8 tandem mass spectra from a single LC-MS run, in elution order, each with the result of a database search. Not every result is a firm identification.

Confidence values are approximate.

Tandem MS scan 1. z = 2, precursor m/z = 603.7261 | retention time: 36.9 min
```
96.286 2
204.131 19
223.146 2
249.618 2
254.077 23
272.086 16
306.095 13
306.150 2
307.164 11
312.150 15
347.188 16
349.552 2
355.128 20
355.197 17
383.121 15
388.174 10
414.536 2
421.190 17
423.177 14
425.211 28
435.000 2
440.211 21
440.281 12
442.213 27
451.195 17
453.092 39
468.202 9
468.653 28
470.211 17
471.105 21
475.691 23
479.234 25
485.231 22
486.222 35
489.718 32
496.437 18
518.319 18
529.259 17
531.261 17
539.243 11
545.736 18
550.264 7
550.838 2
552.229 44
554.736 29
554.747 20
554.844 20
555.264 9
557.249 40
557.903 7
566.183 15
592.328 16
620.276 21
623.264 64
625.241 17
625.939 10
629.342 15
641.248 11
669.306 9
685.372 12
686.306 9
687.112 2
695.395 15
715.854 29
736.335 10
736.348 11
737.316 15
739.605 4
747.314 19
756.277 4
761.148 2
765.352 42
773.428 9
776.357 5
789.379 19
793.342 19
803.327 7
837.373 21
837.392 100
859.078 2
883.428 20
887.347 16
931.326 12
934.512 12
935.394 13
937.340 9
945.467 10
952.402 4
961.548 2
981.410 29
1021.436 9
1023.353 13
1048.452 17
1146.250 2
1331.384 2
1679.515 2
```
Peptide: S[Phospho]SDTLAMDMR
Reliability: 0.50
Other contenders: SS[Phospho]DTLAMDMR 0.45
Peak assignments (first sequence): y7 at 837.392 | y5 at 623.264 | y4 at 552.229 | b6-H3PO4 at 557.249 | b5-H3PO4 at 486.222 | b4 at 471.105 | precursor-H3PO4 2+ at 554.747 | y3 at 421.190 | b3-H3PO4 at 272.086 | b5-H2O at 566.183 | y8-NH3 at 935.394 | y6 at 736.348 | y8-NH3 2+ at 468.202 | y9-H2O at 1021.436 | b8-H3PO4 at 803.327

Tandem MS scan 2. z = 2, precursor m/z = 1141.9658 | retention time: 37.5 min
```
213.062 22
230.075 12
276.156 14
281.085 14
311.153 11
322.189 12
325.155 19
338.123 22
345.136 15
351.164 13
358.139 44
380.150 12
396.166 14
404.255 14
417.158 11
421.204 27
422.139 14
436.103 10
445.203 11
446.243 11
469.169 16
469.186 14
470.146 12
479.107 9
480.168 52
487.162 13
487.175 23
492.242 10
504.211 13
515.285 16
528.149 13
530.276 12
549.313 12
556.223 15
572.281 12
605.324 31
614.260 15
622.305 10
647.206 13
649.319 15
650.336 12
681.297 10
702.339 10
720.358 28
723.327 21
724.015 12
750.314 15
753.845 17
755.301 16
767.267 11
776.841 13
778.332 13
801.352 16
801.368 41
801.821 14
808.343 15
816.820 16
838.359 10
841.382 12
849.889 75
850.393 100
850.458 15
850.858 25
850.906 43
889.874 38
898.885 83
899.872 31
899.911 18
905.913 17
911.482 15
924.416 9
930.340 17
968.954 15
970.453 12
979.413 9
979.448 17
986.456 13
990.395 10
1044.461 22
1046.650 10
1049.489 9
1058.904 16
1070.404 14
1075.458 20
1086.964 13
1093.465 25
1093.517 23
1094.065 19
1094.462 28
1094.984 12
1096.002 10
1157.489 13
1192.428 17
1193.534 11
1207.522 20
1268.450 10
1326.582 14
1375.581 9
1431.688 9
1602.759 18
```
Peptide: NDQEPPPEALDFS[Phospho]DDEKEK
Reliability: 0.99
Other contenders: n/a
Calculated mass: 2281.9264 Da
Peak assignments: y15-H3PO4 2+ M+1 at 850.393 | y15 2+ at 898.885 | y15-H3PO4 2+ at 849.889 | b3 at 358.139 | y14-H3PO4 2+ at 801.368 | y15-H2O 2+ at 889.874 | int. PPPEAL at 605.324 | y9-H3PO4 at 1094.462 | int. EPPP at 421.204 | b4 at 487.175 | y10-H3PO4 at 1207.522 | y8-H3PO4 at 979.448 | y7 at 930.340 | y9 at 1192.428 | y4-H2O at 515.285 | b4-H2O at 469.169 | y2 at 276.156 | y3 at 404.255 | y13 2+ at 801.821 | b7 at 778.332 | b2 at 230.075 | b4-NH3 at 470.146 | int. PPPEA at 492.242 | b6 at 681.297

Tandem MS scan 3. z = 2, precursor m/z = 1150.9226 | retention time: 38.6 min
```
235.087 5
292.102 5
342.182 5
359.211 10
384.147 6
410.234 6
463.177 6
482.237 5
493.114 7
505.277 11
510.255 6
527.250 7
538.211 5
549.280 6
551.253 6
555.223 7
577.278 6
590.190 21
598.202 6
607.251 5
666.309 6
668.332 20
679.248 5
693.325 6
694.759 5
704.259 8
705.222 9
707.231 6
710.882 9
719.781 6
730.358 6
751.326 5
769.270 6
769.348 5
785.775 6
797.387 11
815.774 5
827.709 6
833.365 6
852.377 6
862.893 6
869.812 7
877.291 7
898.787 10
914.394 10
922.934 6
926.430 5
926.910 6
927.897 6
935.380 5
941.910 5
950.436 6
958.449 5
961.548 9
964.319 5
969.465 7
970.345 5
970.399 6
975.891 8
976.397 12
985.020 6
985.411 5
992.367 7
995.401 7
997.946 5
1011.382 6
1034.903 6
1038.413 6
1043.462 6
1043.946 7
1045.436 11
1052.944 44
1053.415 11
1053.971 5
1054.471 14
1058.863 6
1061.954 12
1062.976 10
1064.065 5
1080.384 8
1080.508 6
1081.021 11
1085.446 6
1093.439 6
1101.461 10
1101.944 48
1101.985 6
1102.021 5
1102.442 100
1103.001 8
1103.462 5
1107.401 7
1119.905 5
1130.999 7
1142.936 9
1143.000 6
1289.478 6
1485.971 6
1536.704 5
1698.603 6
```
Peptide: HDS[Phospho]GLDS[Phospho]MKDEEYEQMVK
Reliability: 0.90
Other contenders: n/a
Calculated mass: 2299.8415 Da
Peak assignments: precursor-H3PO4 2+ M+1 at 1102.442 | precursor-H3PO4 2+ at 1101.944 | b5 at 590.190 | y16-H3PO4 2+ M+1 at 976.397 | y6 at 797.387 | y4 at 505.277 | y3-H2O at 359.211 | b14 2+ at 898.787 | b6 at 705.222 | y16-H3PO4 2+ at 975.891 | b14-H3PO4 at 1698.603 | b2-H2O at 235.087 | b6-H3PO4 at 607.251 | y7 at 926.430

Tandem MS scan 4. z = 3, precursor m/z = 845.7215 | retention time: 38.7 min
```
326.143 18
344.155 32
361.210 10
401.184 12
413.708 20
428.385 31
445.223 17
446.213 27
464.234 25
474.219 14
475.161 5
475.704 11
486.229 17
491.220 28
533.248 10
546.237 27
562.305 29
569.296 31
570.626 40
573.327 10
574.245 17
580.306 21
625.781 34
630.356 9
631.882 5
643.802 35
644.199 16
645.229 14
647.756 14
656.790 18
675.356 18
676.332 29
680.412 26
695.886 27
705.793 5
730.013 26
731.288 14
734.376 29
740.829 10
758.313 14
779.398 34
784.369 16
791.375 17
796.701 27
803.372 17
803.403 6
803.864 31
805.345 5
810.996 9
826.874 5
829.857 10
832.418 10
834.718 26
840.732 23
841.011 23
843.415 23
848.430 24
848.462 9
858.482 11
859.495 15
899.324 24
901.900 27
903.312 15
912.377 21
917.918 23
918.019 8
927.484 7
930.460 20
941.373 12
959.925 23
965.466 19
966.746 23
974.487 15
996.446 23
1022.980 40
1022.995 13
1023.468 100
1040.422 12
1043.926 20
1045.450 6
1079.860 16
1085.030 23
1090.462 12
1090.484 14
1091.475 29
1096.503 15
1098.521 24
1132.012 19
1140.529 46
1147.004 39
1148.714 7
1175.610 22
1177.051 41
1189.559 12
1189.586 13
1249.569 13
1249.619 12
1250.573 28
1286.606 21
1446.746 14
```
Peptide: NAASFPLRS[Phospho]PQPVC[Carbamidomethyl]SPAGSEGTPK
Reliability: 0.90
Other contenders: n/a
Calculated mass: 2534.1625 Da
Peak assignments: y19 2+ at 1022.980 | y13 2+ at 643.802 | b4 at 344.155 | b5 at 491.220 | y9 at 843.415 | y17 2+ at 917.918 | y13 at 1286.606 | y9-NH3 2+ at 413.708 | y10 at 930.460 | y18-H2O 2+ at 965.466 | b4-H2O at 326.143 | b14 2+ at 803.372 | y20 2+ at 1096.503 | y11 at 1090.484 | b11 at 1249.569 | y12 at 1189.559

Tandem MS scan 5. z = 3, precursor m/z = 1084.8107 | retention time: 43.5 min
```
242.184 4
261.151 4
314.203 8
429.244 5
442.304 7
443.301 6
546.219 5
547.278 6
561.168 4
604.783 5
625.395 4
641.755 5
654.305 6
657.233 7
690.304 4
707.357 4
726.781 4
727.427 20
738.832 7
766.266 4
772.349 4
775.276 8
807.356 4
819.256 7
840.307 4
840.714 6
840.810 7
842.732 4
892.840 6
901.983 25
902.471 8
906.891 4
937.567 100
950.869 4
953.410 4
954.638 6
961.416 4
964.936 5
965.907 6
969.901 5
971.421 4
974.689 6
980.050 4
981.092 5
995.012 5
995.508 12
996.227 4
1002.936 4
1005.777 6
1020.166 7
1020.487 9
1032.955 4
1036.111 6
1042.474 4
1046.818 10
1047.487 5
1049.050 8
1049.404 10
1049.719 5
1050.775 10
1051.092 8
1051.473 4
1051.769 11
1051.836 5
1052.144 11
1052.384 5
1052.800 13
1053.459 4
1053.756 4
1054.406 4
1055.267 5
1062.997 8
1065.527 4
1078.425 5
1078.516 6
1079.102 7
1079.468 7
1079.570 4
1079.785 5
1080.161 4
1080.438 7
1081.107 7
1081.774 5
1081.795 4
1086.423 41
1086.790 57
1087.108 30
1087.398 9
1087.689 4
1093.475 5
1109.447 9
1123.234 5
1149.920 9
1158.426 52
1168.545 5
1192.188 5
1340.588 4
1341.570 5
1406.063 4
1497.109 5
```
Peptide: SILKPSTPIPPQEGEEVGES[Phospho]S[Phospho]EEQDNAPK
Reliability: 0.90
Other contenders: n/a
Calculated mass: 3251.4160 Da
Peak assignments: b9 at 937.567 | y20 2+ at 1158.426 | b17 2+ at 901.983 | b7 at 727.427 | b19 2+ M+1 at 995.508 | precursor-H3PO4 3+ at 1052.144 | y20-NH3 2+ at 1149.920 | y20-H3PO4 2+ at 1109.447 | y13 2+ at 775.276 | b3 at 314.203 | b4 at 442.304 | b20 2+ at 1078.516 | b19 2+ at 995.012 | y18-H2O 2+ at 1052.384 | y4 at 429.244 | y25 2+ at 1406.063 | y13-H2O 2+ at 766.266

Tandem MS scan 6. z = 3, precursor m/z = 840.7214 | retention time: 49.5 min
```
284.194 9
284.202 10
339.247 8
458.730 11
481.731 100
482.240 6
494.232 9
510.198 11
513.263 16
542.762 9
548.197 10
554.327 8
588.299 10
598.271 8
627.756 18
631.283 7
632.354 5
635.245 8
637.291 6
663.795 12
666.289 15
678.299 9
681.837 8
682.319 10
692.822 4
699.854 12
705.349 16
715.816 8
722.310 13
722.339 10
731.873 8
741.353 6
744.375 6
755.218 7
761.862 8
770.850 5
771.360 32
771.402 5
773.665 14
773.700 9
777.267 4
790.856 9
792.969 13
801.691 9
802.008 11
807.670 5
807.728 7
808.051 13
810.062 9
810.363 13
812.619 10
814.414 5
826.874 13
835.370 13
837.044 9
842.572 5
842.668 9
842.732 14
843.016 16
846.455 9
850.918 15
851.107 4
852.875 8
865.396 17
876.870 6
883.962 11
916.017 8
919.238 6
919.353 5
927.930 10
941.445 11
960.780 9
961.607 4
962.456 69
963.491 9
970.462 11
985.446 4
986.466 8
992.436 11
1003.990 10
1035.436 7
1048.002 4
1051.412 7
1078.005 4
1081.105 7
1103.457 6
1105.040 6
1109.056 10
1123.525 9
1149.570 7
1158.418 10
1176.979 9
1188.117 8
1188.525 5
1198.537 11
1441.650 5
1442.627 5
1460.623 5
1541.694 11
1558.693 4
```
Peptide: GLIPSS[Phospho]PQNEPTASVPPESDVYR
Reliability: 0.30
Other contenders: GLIPSSPQNEPTAS[Phospho]VPPESDVYR 0.10; GLIPS[Phospho]SPQNEPTASVPPESDVYR 0.10
Peak assignments (first sequence): y8 2+ at 481.731 | y8 at 962.456 | y7 at 865.396 | precursor-H3PO4 3+ at 808.051 | b15-NH3 at 1541.694 | b3 at 284.194 | b10 at 1103.457 | b14-NH3 at 1442.627 | b14-H2O at 1441.650 | b15 at 1558.693

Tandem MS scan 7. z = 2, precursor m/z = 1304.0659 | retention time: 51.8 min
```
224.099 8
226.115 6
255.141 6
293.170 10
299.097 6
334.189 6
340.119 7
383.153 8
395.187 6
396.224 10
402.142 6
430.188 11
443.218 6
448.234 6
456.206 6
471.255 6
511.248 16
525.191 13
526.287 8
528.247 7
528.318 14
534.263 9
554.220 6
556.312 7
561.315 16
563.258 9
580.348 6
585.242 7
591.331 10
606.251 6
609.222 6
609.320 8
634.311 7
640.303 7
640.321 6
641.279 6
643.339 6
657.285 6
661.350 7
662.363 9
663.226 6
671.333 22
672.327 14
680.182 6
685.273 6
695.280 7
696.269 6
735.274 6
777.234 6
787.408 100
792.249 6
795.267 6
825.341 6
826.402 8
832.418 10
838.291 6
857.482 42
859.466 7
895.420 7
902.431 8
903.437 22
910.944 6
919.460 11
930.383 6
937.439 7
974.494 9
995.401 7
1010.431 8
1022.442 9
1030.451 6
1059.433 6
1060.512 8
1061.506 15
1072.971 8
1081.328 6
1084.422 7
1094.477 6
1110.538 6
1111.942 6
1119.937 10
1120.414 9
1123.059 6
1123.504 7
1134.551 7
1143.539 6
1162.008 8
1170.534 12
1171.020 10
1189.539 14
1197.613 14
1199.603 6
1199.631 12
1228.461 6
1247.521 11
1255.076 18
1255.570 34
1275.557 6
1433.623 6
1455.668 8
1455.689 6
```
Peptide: LGPQDS[Phospho]DPTEANLESADPELC[Carbamidomethyl]IR
Reliability: 0.45
Other contenders: LGPQDSDPT[Phospho]EANLESADPELC[Carbamidomethyl]IR 0.40
Peak assignments (first sequence): y6 at 787.408 | precursor-H3PO4 2+ M+1 at 1255.570 | precursor-H3PO4 2+ at 1255.076 | y4 at 561.315 | b5 at 511.248 | y10 at 1189.539 | y22 2+ at 1247.521 | b4 at 396.224 | b10 at 1120.414 | b10-H3PO4 at 1022.442 | y7 at 902.431 | y9 at 1060.512 | y3 at 448.234

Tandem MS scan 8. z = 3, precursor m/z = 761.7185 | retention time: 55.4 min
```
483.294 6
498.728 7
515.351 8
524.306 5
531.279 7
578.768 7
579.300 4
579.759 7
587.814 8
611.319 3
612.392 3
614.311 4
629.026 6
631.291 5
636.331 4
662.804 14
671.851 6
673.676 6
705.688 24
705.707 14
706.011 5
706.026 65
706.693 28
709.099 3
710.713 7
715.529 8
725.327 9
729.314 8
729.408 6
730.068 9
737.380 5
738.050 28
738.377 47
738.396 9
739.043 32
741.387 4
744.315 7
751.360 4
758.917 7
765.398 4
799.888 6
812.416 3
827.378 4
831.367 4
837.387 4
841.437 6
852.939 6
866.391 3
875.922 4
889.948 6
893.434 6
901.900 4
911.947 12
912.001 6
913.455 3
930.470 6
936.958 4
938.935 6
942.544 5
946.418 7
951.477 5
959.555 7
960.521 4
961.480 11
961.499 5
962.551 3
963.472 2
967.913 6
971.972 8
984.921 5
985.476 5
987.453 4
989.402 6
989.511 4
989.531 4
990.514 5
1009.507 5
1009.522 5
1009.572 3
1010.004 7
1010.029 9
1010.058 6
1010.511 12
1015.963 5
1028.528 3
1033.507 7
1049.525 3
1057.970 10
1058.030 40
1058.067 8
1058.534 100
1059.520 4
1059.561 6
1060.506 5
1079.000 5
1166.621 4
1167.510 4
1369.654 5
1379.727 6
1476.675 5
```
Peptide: APPPVAYNPIHS[Phospho]PSYPLAALK
Reliability: 0.85
Other contenders: n/a
Calculated mass: 2282.1501 Da
Peak assignments: y19 2+ at 1058.030 | y19 3+ at 705.688 | b12 2+ at 662.804 | y18 2+ M+2 at 1010.511 | y5 at 515.351 | y18 2+ M+1 at 1010.004 | y9 at 959.555 | y17-H3PO4 2+ at 912.001 | y13 2+ at 737.380 | y18 2+ at 1009.507 | b20-NH3 2+ at 1060.506 | b11 2+ at 579.300 | b15-H2O 2+ at 827.378 | y15 2+ at 875.922 | y18-H3PO4 2+ at 960.521 | y6 at 612.392 | y19-NH3 2+ at 1049.525

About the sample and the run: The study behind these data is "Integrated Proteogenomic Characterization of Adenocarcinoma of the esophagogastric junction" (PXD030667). organism=Homo sapiens. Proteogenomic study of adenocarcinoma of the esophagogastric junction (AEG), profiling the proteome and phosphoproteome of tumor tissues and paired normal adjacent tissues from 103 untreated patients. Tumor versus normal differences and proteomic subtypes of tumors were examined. Digested with trypsin. The instrument used was autoflex.